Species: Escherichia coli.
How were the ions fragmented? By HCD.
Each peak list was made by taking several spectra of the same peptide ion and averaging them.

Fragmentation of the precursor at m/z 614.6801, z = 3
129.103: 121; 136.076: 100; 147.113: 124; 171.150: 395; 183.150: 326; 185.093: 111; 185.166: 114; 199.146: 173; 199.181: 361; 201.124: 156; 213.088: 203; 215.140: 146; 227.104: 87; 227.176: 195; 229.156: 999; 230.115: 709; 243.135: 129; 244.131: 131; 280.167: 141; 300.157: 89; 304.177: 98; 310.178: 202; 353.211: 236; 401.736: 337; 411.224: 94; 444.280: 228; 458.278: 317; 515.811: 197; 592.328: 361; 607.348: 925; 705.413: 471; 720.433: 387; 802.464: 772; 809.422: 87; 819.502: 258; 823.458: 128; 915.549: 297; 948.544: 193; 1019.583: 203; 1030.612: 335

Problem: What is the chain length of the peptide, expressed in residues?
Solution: Its length is 17 residues.

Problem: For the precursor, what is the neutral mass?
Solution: 1841.018 Da, calculated as (m/z − 1.00728) × 3.

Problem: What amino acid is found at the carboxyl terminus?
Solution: Lysine (K)

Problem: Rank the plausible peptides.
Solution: LLEADAPLAEVLPSIYK (99%)

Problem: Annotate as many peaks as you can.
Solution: 607.348 = y5, 720.433 = y6, 199.181 = a2, 401.736 = y7-NH3++, 819.502 = y7, 1019.583 = y9, 310.178 = y2, 227.176 = b2, 948.544 = y8, 823.458 = b8, 147.113 = y1, 129.103 = y1-H2O, 136.076 = Imm-Y, 304.177 = y5++, 411.224 = PLAE internal, 300.157 = AEV internal

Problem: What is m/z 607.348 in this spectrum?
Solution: That peak, m/z 607.348, is y5: the last 5 residues (PSIYK), charge 1+.

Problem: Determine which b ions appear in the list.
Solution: b2 and b8.

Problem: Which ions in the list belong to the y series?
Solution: y1, y2, y5, y6, y7, y8 and y9.